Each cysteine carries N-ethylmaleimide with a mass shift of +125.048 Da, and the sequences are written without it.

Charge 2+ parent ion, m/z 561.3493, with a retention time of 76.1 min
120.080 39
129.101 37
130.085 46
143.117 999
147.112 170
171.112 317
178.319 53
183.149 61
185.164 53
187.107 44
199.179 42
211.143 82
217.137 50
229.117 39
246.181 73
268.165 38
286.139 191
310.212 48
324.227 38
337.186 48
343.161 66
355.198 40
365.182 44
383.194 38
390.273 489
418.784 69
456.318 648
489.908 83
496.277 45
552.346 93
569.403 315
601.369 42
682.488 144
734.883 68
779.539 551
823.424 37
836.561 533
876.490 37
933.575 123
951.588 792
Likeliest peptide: GLDGPILPLVK (0.99)
Mods: none; Monoisotopic mass: 1120.6856 Da; Precursor error: -1.4 ppm; Bonds covered: 8 of 10; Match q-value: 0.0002; Order not shown by the fragments: G1-L2, P8-L9
Fragment assignments:
120.080 39 unknown
129.101 37 y1-H2O
130.085 46 y1-NH3
143.117 999 a2
147.112 170 y1
171.112 317 b2
178.319 53 unknown
183.149 61 internal PI-CO
185.164 53 unknown
187.107 44 unknown
199.179 42 unknown
211.143 82 internal PI
217.137 50 unknown
229.117 39 internal LD
246.181 73 y2
268.165 38 internal GPI
286.139 191 b3
310.212 48 internal PLV
324.227 38 internal PIL
337.186 48 unknown
343.161 66 b4
355.198 40 unknown
365.182 44 unknown
383.194 38 internal LDGP
390.273 489 y7++
418.784 69 y8++
456.318 648 y4
489.908 83 unknown
496.277 45 unknown
552.346 93 prec-H2O++
569.403 315 y5
601.369 42 unknown
682.488 144 y6
734.883 68 unknown
779.539 551 y7
823.424 37 unknown
836.561 533 y8
876.490 37 unknown
933.575 123 y9-H2O
951.588 792 y9

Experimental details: Species listed for the study: Yarrowia lipolytica and Rhodotorula toruloides. Conditions of this sample: strain: IFO0880; material: cells; method: label-free data-dependent acquisition, Orbitrap Fusion Lumos. Digest: trypsin. Fragmentation type: HCD.